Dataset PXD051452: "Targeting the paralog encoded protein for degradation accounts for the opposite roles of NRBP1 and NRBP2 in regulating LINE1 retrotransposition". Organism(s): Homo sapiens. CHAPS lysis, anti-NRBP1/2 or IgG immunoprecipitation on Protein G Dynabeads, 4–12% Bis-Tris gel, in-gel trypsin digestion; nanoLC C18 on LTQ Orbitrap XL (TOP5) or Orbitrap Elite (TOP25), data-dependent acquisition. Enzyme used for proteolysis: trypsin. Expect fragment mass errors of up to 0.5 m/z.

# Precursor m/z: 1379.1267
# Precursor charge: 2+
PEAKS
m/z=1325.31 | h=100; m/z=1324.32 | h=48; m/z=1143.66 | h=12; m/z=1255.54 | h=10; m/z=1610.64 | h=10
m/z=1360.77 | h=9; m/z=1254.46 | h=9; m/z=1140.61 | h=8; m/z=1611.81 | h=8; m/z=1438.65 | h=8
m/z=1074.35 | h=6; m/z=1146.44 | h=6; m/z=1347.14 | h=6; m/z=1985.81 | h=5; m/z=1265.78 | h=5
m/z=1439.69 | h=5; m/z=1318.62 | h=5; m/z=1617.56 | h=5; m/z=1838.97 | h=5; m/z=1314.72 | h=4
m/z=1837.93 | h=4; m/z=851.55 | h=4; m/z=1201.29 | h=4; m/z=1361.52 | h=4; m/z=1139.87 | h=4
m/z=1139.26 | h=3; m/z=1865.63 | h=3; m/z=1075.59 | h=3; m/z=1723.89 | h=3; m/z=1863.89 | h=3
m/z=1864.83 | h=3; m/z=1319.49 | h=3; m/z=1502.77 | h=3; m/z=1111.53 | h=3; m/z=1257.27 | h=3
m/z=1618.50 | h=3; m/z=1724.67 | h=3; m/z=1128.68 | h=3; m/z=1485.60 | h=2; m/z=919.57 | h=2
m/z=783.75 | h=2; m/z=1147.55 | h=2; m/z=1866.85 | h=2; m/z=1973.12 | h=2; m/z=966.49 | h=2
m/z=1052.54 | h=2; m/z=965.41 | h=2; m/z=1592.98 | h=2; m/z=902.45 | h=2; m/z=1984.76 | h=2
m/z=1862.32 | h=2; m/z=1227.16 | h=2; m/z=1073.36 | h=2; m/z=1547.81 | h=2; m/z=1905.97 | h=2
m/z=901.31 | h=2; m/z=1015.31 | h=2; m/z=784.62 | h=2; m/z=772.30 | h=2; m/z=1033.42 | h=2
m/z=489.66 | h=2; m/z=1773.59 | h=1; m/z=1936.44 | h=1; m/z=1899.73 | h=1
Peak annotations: b7+ (772.30), y7+ (851.55), y8+ (965.41), b9+ (1033.42), y9+ (1052.54), b10-H2O+ (1128.68), y21++ (1143.66), b10+ (1146.44), b10+ iso1 (1147.55), y22++ (1201.29), y11+ (1254.46), y23++ (1265.78), b12+ (1318.62), b12+ iso1 (1319.49), a13+ (1361.52), y13+ (1438.65), y13+ iso1 (1439.69), b14-NH3+ (1485.60), b14+ (1502.77), y15+ (1610.64), y15+ iso1 (1611.81), b15+ (1617.56), b15+ iso1 (1618.50), y16+ (1723.89), y17+ (1837.93), y17+ iso1 (1838.97)
Proposed sequence: LLEDGEDFNLGDALDSSNSM[+15.9949]QTIQK as its M+1 isotope (40%); LLEDGEDFNLGDALDSSN[+0.9840]SM[+15.9949]QTIQK (25%); LLEDGEDFNLGDALDSSNSM[+15.9949]Q[+0.9840]TIQK (10%); LLEDGEDFNLGDALDSSNSM[+15.9949]QTIQ[+0.9840]K (5%)
Measured neutral mass: 2756.239 Da (M+1 peak)